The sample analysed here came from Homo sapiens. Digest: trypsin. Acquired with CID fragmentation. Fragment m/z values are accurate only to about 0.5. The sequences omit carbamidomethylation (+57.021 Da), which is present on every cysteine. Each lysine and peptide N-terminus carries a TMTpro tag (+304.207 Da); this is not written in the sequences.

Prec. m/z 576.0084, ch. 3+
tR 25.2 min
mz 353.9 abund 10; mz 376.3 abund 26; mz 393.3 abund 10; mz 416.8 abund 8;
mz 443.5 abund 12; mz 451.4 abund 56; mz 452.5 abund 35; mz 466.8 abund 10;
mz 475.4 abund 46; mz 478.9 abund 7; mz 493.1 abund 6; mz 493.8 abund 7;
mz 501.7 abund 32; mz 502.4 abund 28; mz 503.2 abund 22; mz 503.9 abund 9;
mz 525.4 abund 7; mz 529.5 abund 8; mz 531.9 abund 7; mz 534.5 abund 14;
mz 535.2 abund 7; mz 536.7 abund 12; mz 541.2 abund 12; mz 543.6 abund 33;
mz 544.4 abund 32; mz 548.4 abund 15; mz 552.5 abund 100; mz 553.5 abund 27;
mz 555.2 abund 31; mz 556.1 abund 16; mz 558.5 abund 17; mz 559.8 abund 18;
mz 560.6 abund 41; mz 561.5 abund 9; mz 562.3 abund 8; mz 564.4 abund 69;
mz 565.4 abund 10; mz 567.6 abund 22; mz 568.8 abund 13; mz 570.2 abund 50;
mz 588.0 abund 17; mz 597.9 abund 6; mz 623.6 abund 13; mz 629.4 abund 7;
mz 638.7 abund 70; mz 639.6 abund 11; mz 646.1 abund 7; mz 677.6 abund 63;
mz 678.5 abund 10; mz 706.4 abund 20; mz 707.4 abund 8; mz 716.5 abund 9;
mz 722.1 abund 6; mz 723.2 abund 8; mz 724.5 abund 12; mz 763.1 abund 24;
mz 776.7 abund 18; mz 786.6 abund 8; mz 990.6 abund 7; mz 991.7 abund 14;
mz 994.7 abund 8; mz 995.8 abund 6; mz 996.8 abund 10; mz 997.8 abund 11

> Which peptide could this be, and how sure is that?
TQGSGPAVTATK
Chance of being right: 99%

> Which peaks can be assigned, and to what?
416.8 is b6^2; 443.5 is b7-18^2; 451.4 is y1; 501.7 is b8^2; 534.5 is b2 or y2-18; 543.6 is b9-18^2; 552.5 is b9^2 or y2; 570.2 is p-18^3; 588.0 is b10^2 or y10-18^2; 623.6 is y3; 629.4 is b11-18^2; 638.7 is b11^2; 706.4 is y4-18; 707.4 is y4-18+i; 724.5 is y4; 991.7 is y7

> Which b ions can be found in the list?
b6, b8 and b11.

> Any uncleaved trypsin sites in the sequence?
Zero missed sites.

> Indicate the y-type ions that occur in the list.
y1, y3, y4 and y7.